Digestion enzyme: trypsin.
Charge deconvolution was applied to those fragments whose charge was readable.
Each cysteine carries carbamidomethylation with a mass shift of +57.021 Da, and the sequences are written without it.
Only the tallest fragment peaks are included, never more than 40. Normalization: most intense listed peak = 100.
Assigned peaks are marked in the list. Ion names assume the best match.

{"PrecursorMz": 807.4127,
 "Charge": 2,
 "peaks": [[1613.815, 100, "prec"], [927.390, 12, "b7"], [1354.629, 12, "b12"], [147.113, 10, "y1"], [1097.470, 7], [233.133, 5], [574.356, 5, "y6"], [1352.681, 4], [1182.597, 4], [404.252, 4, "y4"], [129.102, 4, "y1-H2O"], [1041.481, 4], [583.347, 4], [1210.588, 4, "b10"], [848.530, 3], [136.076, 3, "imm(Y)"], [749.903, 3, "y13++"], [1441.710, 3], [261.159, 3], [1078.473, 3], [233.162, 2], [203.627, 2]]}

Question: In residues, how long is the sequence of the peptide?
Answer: 14 residues long.

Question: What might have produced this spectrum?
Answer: DRDTFYEIGLSGLK (0.99)

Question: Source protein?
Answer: HEAT repeat-containing protein 1 (LOC113501109, A0A7E5WB88, Trichoplusia ni), residues 41 to 54.

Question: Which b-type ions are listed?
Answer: b7, b10 and b12.